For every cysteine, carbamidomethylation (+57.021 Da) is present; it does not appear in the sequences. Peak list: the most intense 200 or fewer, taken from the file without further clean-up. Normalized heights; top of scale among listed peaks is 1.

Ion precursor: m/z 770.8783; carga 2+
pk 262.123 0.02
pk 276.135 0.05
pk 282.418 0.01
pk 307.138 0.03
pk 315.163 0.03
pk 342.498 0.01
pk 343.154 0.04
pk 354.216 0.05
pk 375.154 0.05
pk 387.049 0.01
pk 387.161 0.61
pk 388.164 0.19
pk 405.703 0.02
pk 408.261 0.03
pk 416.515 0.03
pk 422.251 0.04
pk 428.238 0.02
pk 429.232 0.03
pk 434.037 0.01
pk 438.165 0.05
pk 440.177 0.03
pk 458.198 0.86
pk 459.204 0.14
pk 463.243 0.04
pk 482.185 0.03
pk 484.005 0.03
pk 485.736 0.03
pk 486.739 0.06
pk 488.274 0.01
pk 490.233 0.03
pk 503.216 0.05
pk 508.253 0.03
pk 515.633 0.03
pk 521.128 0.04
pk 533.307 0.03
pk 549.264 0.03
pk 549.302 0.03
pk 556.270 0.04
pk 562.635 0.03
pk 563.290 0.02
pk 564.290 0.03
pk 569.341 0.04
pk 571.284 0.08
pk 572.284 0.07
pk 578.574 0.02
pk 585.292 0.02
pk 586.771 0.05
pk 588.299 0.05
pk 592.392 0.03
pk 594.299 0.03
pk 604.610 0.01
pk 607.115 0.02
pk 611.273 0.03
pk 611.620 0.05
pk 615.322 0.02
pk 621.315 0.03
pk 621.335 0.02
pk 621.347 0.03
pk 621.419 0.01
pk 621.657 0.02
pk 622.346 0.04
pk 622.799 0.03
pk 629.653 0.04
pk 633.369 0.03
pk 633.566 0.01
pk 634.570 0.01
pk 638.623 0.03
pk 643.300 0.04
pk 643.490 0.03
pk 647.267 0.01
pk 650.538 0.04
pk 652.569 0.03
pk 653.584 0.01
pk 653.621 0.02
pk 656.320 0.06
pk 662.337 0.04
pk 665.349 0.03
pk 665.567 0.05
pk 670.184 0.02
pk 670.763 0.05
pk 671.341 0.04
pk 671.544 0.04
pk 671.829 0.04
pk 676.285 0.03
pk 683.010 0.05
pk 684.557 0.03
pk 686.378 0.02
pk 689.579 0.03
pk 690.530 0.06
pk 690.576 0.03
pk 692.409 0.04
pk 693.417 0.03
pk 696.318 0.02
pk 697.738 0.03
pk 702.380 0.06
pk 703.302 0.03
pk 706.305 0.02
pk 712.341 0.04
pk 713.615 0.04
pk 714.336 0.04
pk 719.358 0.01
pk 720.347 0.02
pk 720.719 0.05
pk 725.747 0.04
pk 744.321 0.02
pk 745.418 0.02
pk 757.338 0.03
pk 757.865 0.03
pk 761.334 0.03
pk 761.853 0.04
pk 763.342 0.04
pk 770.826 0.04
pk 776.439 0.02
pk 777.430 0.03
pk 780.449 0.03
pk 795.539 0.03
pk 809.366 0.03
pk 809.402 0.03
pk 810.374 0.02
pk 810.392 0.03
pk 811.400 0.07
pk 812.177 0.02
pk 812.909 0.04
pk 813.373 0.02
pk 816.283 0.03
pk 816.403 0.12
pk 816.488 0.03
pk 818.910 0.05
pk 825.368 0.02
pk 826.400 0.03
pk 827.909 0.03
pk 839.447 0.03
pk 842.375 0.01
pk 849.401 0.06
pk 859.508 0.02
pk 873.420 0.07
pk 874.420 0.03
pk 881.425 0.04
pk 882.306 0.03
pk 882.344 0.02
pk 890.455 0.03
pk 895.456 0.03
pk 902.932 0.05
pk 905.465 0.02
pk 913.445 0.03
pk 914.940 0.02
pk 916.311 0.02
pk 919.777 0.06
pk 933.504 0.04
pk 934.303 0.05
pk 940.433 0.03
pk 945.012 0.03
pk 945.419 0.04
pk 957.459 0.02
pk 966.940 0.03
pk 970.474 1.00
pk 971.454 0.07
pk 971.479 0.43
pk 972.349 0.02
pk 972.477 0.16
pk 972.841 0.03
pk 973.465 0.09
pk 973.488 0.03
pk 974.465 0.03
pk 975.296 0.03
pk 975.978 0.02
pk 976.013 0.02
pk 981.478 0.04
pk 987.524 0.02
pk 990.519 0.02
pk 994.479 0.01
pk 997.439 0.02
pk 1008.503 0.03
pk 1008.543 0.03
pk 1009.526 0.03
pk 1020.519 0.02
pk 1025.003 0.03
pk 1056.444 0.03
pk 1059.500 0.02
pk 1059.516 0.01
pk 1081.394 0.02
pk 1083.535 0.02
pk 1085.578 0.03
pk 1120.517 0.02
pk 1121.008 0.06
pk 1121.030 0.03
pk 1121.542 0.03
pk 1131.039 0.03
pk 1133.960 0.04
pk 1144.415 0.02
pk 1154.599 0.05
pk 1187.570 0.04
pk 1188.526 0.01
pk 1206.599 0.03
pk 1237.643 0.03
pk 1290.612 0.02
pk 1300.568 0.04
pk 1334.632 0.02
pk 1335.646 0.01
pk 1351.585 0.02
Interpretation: [-17.0265]-QFQALPGPPALMCK [very likely, 90%]
Modifications: cyclisation to pyroglutamate on the N-terminus
Chemical formula: C70H109N17O18S2
Precursor error: -10.2 ppm
Bond coverage: 7 of 13
Order not shown by the fragments: Q1-Q3, P9-M12, C13-K14
Fragment ions:
307.138	y2
387.161	b3
388.164	b3 isotope
458.198	b4
459.204	b4 isotope
485.736	y9 2+
571.284	b5
719.358	y6
816.403	y7
873.420	y8
874.420	y8 isotope
970.474	y9
971.479	y9 isotope
972.477	y9 2nd isotope
973.465	b10-NH3
973.488	y9 3rd isotope
974.465	b10-NH3 isotope
1085.578	b11-H2O
1154.599	y11

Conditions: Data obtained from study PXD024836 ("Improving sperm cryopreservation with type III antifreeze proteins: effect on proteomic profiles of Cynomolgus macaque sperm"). Sample conditions: organism: Macaca fascicularis; material: sperm. Proteins were cut into peptides with trypsin. Instrument | timsTOF Pro.